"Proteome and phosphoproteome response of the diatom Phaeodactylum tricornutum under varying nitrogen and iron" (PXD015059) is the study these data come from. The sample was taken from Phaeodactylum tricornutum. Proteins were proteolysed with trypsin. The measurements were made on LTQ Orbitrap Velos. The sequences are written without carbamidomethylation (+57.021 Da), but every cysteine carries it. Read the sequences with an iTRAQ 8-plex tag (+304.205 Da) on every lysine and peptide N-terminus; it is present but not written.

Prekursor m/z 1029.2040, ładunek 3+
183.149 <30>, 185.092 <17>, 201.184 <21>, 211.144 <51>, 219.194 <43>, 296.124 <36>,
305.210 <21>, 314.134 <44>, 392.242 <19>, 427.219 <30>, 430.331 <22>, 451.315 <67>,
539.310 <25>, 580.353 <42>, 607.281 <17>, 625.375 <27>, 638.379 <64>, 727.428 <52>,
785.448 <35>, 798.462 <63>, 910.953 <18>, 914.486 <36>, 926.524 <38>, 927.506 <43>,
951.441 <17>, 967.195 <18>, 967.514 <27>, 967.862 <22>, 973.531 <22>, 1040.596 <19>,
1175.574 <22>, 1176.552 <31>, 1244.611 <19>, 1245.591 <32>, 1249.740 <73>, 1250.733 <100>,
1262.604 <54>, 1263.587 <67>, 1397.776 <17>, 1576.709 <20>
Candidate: SFVFEN(+0.98)M(+15.99)SPSELFPLIQAFEK
Reliability: fairly high
Competing matches: SFVFENM(+15.99)SPSELFPLIQ(+0.98)AFEK (very low)
The fragments leave the site open.
Chemical formula: C130[13C]14H217N29[15N]2O41S
Theoretical neutral mass: 3084.5979 Da
Error: -2.5 ppm
Bond coverage: 14 of 20
Observed mass: 3084.590 Da
Residues whose order the peaks leave open: N6-M7, P9-E11, L12-F13, P14-I16
Peak identities (top candidate):
183.149  internal-PL-28
185.092  internal-SP
211.144  internal-PL
296.124  internal-PSE-18
305.210  cleaved tag
314.134  internal-PSE
392.242  b1
427.219  internal-PSEL
451.315  y1
539.310  b2
580.353  y2
625.375  y8(2+)
638.379  b3
727.428  y3
785.448  b4
798.462  y4
914.486  b5
926.524  y5
1176.552  b7
1249.740  y8
1250.733  y8 isotope
1263.587  b8
1576.709  b11